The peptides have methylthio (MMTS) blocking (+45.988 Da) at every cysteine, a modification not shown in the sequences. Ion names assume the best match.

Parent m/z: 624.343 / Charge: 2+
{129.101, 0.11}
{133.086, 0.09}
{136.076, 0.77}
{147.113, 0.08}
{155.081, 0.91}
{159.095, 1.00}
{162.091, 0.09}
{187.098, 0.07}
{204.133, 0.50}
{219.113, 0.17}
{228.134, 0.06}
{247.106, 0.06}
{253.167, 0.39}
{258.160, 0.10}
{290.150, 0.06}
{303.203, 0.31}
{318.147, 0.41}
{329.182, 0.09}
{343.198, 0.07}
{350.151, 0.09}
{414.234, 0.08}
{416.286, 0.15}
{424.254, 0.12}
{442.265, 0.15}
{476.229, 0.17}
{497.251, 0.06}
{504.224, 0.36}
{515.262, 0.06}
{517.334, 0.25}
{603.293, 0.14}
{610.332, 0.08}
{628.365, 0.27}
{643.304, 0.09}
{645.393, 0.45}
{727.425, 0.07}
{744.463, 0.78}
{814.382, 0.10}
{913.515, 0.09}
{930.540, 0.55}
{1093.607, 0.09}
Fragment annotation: y1+ +K = 147.113, y2+ +G = 204.133, y3+ +V = 303.203, y4+ +L = 416.286, y5+ +T = 517.334, y6+ +Q = 645.393, y7+ +V = 744.463, y8+ +W = 930.540, y9+ +Y = 1093.607, b2+ +[Delta:H(2)C(2)]-AG = 155.081, b3+ +Y = 318.147, b4+ +W = 504.224, b5+ +V = 603.293, y1-H2O+ = 129.101, y6-NH3+ = 628.365, y8-NH3+ = 913.515, b7-H2O+ = 814.382, a3+ = 290.150, a4+ = 476.229, internal-VQ = 228.134, internal-VQT = 329.182, internal-QTL = 343.198, internal-YW = 350.151, internal-VQTL = 442.265, internal-WVQT = 515.262, imm Y = 136.076
Interpretation: [Delta:H(2)C(2)]-AGYWVQTLVGK [90%]
Modifications: an acetaldehyde adduct on the N-terminus | Matched intensity: 74% | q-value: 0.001 | Order taken from the database: A1-G2

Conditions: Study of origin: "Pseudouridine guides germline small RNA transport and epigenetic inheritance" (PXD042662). Sample origin: Arabidopsis thaliana. The sample: extract: anti-GFP immunoprecipitation. The digesting enzyme was trypsin. Instrument used: Orbitrap Exploris 480.